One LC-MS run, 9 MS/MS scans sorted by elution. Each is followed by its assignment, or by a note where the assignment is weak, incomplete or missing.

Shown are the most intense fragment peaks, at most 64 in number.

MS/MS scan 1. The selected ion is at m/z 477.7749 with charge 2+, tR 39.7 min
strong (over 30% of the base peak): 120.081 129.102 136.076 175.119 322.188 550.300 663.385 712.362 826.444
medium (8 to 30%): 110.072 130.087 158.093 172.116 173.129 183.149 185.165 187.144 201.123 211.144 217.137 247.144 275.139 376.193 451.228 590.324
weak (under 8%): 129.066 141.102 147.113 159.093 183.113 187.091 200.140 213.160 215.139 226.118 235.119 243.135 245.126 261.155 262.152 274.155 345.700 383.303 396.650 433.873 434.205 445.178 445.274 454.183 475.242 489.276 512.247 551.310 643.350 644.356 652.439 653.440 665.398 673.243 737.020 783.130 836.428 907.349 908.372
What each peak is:
663.385 y5
826.444 y6
175.119 y1
322.188 y2
136.076 Imm-Y
550.300 y4
120.081 Imm-F
158.093 y1-NH3
275.139 b2-NH3
451.228 y3
274.155 b2-H2O
434.205 y3-NH3
Plausible peptides:
#1 KYLVEFR: 0.99

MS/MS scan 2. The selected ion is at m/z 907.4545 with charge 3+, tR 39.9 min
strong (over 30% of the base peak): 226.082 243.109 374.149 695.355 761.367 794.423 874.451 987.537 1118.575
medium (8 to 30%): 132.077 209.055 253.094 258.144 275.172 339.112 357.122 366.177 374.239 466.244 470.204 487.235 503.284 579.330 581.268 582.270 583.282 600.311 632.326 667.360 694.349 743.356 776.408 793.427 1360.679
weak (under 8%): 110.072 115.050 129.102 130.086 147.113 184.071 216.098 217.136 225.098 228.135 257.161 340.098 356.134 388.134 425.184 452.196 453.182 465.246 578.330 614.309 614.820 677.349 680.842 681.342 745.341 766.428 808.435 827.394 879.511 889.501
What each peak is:
874.451 y7
374.149 int NQM
1118.575 y9
761.367 y6
987.537 y8
1360.679 b13
487.235 int NQML
632.326 y5
503.284 y4
374.239 y3
258.144 y2-NH3
275.172 y2
743.356 y6-H2O
614.309 y5-H2O
257.161 y2-H2O
147.113 y1
184.071 b2-H2O
681.342 b13 2+ M+1
388.134 int EEE
129.102 y1-H2O
130.086 y1-NH3
680.842 b13 2+
614.820 y10-H2O 2+
Plausible peptides:
#1 NSMLSAIQ(deam)SEVAKNQMLIEEEVQK: 0.70
#2 N(deam)SMLSAIQSEVAKNQMLIEEEVQK: 0.20
#3 anything else: 0.10
Localization is not certain.

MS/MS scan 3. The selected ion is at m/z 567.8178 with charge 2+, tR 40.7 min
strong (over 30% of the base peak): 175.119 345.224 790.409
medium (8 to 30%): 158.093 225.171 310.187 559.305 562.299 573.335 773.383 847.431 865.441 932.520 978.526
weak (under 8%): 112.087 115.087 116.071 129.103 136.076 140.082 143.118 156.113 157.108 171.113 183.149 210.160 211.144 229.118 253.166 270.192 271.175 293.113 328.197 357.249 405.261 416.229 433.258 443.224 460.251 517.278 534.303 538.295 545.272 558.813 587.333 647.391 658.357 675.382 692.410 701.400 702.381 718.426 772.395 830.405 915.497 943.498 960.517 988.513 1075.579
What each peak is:
345.224 y3
790.409 b6
175.119 y1
559.305 precursor-NH3 2+
773.383 b6-NH3
847.431 b7
562.299 b4
978.526 y8
158.093 y1-NH3
932.520 a8
865.441 y7
573.335 y5
960.517 b8
157.108 y1-H2O
545.272 b4-NH3
675.382 b5
253.166 b2-NH3
328.197 y3-NH3
112.087 Imm-R-NH3
830.405 b7-NH3
702.381 y6
558.813 precursor-H2O 2+
534.303 a4
143.118 int GL-CO
433.258 b3
658.357 b5-NH3
443.224 y4-NH3
271.175 y2-NH3
460.251 y4
270.192 b2
171.113 int GL
416.229 b3-NH3
647.391 a5
293.113 int YE
136.076 Imm-Y
772.395 b6-H2O
229.118 int LD
405.261 a3
Plausible peptides:
#1 RLYELDGLR: 0.99

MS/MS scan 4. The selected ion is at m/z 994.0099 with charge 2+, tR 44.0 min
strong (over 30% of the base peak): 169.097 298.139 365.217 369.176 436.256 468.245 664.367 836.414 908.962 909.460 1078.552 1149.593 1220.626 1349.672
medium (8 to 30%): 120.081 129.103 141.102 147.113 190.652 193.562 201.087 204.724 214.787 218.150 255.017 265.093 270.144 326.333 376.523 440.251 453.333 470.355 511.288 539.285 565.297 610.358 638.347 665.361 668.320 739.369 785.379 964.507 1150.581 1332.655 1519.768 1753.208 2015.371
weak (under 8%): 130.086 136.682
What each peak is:
298.139 int PAE
369.176 int PAEA
909.460 b10
1220.626 y12
1149.593 y11
908.962 y18 2+
169.097 int PA
836.414 y8
468.245 b5
1349.672 y13
664.367 y6
436.256 y4
1078.552 y10
365.217 y3
539.285 b6
565.297 y5
1332.655 y13-NH3
610.358 a7
1519.768 y15
147.113 y1
120.081 Imm-F
141.102 int PA-CO
964.507 y9
201.087 int AE
440.251 a5
638.347 b7
511.288 a6
129.103 y1-H2O
218.150 y2
130.086 y1-NH3
Plausible peptides:
#1 GLPAEAVEAANKGDVEAFAK: 0.99

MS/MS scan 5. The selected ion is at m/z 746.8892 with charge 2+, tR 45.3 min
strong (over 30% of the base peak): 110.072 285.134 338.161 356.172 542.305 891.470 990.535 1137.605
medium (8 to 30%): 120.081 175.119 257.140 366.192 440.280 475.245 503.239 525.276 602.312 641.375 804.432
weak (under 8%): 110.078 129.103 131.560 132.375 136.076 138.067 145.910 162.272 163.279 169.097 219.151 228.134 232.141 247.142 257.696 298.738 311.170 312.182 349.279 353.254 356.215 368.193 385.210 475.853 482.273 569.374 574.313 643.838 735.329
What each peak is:
356.172 b3
990.535 y9
891.470 y8
338.161 b3-H2O
1137.605 y10
110.072 Imm-H
542.305 y5
285.134 int FH
804.432 y7
503.239 b4
641.375 y6
525.276 y5-NH3
257.140 int FH-CO
475.245 a4
120.081 Imm-F
602.312 b5
175.119 y1
136.076 Imm-Y
574.313 a5
232.141 y2
311.170 int PVN
368.193 int PVNG
219.151 int FV-CO
247.142 int FV
Plausible peptides:
#1 AFHFVSYVPVNGR: 0.99

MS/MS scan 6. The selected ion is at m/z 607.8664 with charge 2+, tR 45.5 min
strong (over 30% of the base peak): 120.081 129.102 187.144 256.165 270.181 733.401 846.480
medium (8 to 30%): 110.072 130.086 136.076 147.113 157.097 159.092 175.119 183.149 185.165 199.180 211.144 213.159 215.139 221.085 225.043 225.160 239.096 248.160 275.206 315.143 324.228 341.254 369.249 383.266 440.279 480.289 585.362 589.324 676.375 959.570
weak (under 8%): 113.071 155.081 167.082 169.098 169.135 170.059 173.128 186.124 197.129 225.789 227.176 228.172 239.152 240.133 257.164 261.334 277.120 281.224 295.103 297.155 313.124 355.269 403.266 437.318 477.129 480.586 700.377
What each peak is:
733.401 y6
846.480 y7
129.102 a2
256.165 b3
270.181 int GVL
959.570 y8
341.254 a4
199.180 int LL-CO
480.289 y8 2+
147.113 y1
157.097 b2
130.086 y1-NH3
369.249 b4
275.206 y2
159.092 Imm-W
185.165 int VL-CO
383.266 int GVLL
315.143 int WQ
213.159 int VL
676.375 y5
403.266 y3
227.176 int LL
228.172 a3
Plausible peptides:
#1 VGVLLGSWQKK: 0.99

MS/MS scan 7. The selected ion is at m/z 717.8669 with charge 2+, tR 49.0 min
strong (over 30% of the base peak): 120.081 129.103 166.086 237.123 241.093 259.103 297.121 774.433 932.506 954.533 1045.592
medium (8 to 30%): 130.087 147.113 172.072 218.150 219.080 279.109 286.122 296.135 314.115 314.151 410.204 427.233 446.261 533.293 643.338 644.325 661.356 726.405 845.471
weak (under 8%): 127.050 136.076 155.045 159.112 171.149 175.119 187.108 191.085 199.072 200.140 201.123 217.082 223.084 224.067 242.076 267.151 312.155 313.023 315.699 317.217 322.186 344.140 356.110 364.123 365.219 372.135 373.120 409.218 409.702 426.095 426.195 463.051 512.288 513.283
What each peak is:
932.506 y9
774.433 y7
241.093 b3-H2O
1045.592 y10
259.103 b3
129.103 y1-H2O
845.471 y8
147.113 y1
172.072 b2
661.356 y6
218.150 y2
533.293 y5
130.087 y1-NH3
446.261 y4
643.338 y6-H2O
644.325 y6-NH3
219.080 int SM
155.045 b2-NH3
242.076 b3-NH3
191.085 int SM-CO
317.217 y3
372.135 b4-H2O
201.123 y2-NH3
373.120 b4-NH3
199.072 int SE-H2O
200.140 y2-H2O
217.082 int SE
Plausible peptides:
#1 GNSMLSAIQSEVAK: 0.99

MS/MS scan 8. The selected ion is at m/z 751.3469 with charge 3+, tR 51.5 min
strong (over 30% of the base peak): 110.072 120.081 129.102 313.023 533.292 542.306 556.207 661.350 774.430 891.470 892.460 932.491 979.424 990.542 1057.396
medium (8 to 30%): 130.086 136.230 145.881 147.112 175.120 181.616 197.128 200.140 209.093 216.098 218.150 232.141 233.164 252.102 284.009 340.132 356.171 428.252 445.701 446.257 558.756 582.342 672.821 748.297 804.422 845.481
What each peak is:
661.350 y6
129.102 y1-H2O
774.430 y7
556.207 b5-H2O
932.491 y9
1057.396 b10-H2O
533.292 y5
845.481 y8
218.150 y2
340.132 b3-H2O
428.252 y4-H2O
209.093 b2-H2O
147.112 y1
446.257 y4
130.086 y1-NH3
200.140 y2-H2O
Plausible peptides:
#1 EPMDTDQGNSMLSAIQSEVAK with an M+1 precursor: 0.90

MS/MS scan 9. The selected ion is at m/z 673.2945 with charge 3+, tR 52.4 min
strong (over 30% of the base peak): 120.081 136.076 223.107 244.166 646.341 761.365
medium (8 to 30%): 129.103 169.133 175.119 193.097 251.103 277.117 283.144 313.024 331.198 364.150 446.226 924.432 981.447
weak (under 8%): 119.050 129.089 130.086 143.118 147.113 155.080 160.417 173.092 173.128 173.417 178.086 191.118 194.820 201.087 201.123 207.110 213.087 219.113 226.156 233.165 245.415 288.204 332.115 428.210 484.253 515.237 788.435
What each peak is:
136.076 Imm-Y
120.081 Imm-F
223.107 a2
761.365 y7
646.341 y6
244.166 y2
446.226 y4
981.447 y9
129.103 y1-H2O
277.117 int FE
364.150 int YEA
251.103 b2
331.198 y3
924.432 y8
201.123 int SI
428.210 y4-H2O
147.113 y1
173.128 int SI-CO
201.087 int EA
173.092 int EA-CO
191.118 int AF-CO
226.156 y2-H2O
219.113 int AF
130.086 y1-NH3
Plausible peptides:
#1 SYFYEAFEGYDSIDSPK: 0.99

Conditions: The sample originates from Homo sapiens. Fragmentation mode: HCD.